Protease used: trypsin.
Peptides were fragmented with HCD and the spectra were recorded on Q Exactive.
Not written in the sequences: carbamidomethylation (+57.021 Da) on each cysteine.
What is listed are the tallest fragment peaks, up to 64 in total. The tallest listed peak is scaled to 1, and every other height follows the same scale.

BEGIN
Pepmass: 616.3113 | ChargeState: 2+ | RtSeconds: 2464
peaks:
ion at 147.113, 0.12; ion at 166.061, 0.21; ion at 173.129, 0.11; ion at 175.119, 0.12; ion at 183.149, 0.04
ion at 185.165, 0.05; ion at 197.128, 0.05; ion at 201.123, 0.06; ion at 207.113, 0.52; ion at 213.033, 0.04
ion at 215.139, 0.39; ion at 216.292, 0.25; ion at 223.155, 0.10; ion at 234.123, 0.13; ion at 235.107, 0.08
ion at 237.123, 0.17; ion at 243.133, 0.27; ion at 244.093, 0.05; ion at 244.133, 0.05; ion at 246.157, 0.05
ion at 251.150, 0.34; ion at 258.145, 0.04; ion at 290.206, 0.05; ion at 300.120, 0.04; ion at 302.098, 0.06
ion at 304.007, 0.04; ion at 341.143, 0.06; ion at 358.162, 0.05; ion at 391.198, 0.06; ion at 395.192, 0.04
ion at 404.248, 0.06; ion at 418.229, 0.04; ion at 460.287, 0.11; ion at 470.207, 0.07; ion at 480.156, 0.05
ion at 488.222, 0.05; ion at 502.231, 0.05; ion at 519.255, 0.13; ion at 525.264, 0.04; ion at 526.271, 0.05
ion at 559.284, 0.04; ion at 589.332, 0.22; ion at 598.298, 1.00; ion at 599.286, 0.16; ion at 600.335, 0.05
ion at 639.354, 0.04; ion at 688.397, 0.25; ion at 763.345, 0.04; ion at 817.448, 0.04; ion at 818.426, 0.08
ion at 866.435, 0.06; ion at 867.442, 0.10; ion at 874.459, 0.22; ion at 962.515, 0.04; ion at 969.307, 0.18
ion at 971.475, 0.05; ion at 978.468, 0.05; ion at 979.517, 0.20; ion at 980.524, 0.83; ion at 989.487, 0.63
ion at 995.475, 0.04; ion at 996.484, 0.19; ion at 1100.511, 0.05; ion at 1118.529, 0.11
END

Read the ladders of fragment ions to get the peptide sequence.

Since the precursor at m/z 616.3113 has charge 2+, its neutral mass is 1230.608 Da.

y ions, from the C-terminus, starting at water plus a proton (19.018):
y1 175.119: +156.101 = R
y2 246.157: +71.038 = A
y4 460.287: +214.130 = a gap consistent with L/I + T
y5 589.332: +129.045 = E
y6 688.397: +99.065 = V
y? 874.459: +186.062 = a gap consistent with W, or A + D, or E + G
y? 989.487: +115.028 = a gap consistent with D
y? 1118.529: +129.042 = E
Beyond the last y ion, up to the whole peptide (MH+): 113.09 = L/I

b series, read from the N-terminus, starting from a proton (1.007):
b2 243.133: +242.126 = a gap consistent with E + L/I, or K + N
b3 358.162: +115.029 = a gap consistent with D

Result: LE{115.029}{186.062}VE{214.130}AR, incomplete where a mass is shown. Mass does not tell L from I, so L stands for either.

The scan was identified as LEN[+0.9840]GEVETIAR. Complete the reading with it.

- N[+0.9840]: calculated 115.027, observed 115.029
- GE: calculated 186.064, observed 186.062
- TI: calculated 214.132, observed 214.130
The peptide's calculated mass is 1230.609 Da.

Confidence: very high
Fragment ions: 989.487 (y9+); 215.139 (a2+); 243.133 (b2+); 688.397 (y6+); 874.459 (y8+); 589.332 (y5+); 175.119 (y1+); 460.287 (y4+); 1118.529 (y10+); 302.098 (int EN[+0.9840]G); 358.162 (b3+); 971.475 (y9-H2O+); 246.157 (y2+); 1100.511 (y10-H2O+)